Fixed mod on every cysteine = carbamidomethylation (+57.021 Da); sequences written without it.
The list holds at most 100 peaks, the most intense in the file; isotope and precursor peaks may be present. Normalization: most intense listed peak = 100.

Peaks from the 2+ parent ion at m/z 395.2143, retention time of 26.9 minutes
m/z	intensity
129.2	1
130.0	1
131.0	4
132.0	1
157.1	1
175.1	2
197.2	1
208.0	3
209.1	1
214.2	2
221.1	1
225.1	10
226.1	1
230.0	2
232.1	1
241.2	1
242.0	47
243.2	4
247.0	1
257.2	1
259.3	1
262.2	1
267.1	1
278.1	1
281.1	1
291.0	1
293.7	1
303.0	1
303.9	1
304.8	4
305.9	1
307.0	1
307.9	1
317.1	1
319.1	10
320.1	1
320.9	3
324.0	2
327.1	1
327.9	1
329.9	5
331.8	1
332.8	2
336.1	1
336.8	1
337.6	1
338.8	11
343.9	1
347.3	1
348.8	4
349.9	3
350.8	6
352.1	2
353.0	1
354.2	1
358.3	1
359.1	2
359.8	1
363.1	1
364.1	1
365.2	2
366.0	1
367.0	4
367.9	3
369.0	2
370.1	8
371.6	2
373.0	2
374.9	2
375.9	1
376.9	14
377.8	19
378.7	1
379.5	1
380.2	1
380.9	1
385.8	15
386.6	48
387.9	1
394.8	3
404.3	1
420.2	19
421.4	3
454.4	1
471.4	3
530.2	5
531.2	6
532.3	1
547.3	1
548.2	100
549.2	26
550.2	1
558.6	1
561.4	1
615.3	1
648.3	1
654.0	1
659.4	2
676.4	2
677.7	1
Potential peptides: {"LQQTGSR": "99%"}
Elemental formula: C31H56N12O12
Monoisotopic mass: 788.4141 Da
Matched intensity: 64%
Bond coverage: 4 of 6
Protein match: Aminotransferase, class V (MXAN_5155, Q1D215)
Taxon: Myxococcus xanthus
Precursor neutral mass: 788.414 Da
Peaks accounted for:
319.1 y3
420.2 y4
548.2 y5
338.8 y6++
242.0 b2
370.1 b3
530.2 y5-H2O
531.2 y5-NH3
225.1 b2-NH3
214.2 a2
386.6 parent-H2O++
421.4 y4 iso1
532.3 y5-NH3 iso1
549.2 y5 iso1

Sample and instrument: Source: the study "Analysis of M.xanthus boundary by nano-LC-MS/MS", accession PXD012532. The sample analysed here came from Myxococcus xanthus DK 1622. Sample details: strain: DK1622; material: colony cells from interaction zone; medium: CTT agar (1.5%); pairing: wild type with wild type (non-boundary); genotype: wild type. Digest: trypsin. How were the spectra acquired? On LTQ Orbitrap Velos, using CID. Fragment masses are of low resolution, good to about 0.5 m/z.